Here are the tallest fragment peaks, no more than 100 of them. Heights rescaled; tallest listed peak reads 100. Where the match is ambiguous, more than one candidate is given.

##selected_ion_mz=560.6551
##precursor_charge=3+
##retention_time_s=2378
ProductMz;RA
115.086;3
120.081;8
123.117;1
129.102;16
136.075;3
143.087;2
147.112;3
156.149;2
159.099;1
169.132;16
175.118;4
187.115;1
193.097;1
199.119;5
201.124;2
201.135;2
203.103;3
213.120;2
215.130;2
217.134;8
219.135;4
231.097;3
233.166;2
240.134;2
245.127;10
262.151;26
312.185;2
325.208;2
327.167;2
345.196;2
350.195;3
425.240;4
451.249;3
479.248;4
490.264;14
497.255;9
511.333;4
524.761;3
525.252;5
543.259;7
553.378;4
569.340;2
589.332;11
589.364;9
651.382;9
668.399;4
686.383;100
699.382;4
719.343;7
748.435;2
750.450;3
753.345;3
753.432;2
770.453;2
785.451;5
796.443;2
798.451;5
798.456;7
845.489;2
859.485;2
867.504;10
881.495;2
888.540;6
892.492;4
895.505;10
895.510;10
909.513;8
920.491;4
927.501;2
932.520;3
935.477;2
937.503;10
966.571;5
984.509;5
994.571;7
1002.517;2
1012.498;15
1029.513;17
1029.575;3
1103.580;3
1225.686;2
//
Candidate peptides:
* PTQKPVPFVPVLDSR - 0.99
Mods: none | Molecular formula: C78H126N20O21 | Precursor error: +1.7 ppm | Explained intensity: 47% | Order taken from the database: P1-Q3, P5-V6, L12-D13
Fragment assignments: {"Imm-F": 120.081, "y1": 175.118, "y2-NH3": 245.127, "y2": 262.151, "b3": 327.167, "int. PVLD": 425.240, "y4": 490.264, "y5": 589.332, "b6": 651.382, "y12-H2O 2+": 668.399, "y6": 686.383, "b7": 748.435, "y7": 785.451, "a8": 867.504, "b8": 895.505, "y8": 932.520, "a9": 966.571, "b9": 994.571, "y9": 1029.575, "y11": 1225.686}

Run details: Cleavage enzyme: trypsin.